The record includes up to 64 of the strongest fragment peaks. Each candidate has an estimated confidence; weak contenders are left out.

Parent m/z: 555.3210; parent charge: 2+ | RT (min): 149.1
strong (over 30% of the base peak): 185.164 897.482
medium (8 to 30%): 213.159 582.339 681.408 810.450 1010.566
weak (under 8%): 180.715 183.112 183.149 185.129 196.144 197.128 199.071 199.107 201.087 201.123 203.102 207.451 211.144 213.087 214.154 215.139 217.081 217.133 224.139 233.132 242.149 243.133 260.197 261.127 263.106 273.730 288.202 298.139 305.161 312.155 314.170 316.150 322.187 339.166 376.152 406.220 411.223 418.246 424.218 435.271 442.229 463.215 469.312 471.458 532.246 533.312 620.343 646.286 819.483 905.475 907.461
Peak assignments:
183.112 LS-H2O internal
185.164 a2
199.071 SE-H2O internal
201.123 LS internal
213.159 b2
217.081 SE internal
298.139 SEV-H2O internal
305.161 y2-NH3
316.150 SEV internal
322.187 y2
411.223 b4-H2O
418.246 y3-NH3
435.271 y3
463.215 SEVF internal
582.339 y4
681.408 y5
810.450 y6
897.482 y7
1010.566 y8
Suggested sequence: VLSEVFLFR (99%)
Modifications: none
Chemical formula: C54H84N12O13
Calculated mass: 1108.6281 Da
Mass error: -0.6 ppm
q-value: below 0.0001
Neutral mass: 1108.627 Da
Order not shown by the fragments: F8-R9

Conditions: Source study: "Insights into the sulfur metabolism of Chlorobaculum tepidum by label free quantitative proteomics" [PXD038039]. The sample material stems from Chlorobaculum tepidum TLS. Sample conditions: material: whole cell lysate; time: 20 hours post incubation. The peptides come from proteins digested with trypsin. Method used for fragmentation: HCD.